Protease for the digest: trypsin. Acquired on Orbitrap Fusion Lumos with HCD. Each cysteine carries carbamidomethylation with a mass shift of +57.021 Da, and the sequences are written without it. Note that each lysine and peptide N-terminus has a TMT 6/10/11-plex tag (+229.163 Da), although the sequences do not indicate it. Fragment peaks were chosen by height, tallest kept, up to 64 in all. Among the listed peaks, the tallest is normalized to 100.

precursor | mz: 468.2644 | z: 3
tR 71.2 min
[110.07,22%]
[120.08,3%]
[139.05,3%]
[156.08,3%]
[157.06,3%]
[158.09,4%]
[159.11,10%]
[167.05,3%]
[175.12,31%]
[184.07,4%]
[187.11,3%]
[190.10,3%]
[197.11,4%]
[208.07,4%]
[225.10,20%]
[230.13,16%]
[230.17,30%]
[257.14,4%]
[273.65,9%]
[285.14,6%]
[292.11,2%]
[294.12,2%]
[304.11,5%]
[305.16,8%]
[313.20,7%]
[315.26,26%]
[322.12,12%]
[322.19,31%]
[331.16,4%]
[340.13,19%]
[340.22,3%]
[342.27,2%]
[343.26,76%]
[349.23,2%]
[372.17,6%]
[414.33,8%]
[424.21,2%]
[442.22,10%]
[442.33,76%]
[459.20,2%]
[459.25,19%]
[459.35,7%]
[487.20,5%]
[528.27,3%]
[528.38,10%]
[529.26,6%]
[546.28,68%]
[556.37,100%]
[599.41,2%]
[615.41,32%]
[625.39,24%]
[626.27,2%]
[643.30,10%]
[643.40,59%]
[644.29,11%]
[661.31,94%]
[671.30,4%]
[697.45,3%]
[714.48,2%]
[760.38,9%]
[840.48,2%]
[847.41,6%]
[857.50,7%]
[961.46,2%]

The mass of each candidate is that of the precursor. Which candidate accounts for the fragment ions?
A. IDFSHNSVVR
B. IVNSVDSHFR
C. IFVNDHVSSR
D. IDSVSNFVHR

The peptide is IVNSVDSHFR (B).

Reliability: high
Fragment annotation: [(556.37, "b3+"), (661.31, "y5+"), (442.33, "b2+"), (343.26, "b1+"), (546.28, "y4+"), (643.40, "b4+"), (615.41, "a4+"), (322.19, "y2+"), (175.12, "y1+"), (230.17, "cleaved tag"), (315.26, "a1+"), (625.39, "b4-H2O+"), (110.07, "imm H"), (225.10, "int SH"), (340.13, "int DSH"), (459.25, "y3+"), (230.13, "y3++"), (322.12, "int DSH-H2O"), (644.29, "y5-NH3+"), (643.30, "y5-H2O+"), (528.38, "a3+"), (442.22, "y3-NH3+"), (159.11, "int SV-CO"), (760.38, "y6+"), (273.65, "y4++"), (305.16, "y2-NH3+"), (414.33, "a2+"), (857.50, "b6+"), (529.26, "y4-NH3+"), (847.41, "y7+"), (285.14, "int HF"), (372.17, "int SHF"), (487.20, "int DSHF"), (158.09, "y1-NH3+"), (331.16, "y5++"), (197.11, "int SH-CO"), (257.14, "int HF-CO"), (528.27, "y4-H2O+"), (120.08, "imm F"), (187.11, "int SV"), (840.48, "b6-NH3+"), (961.46, "y8+"), (424.21, "y7++")]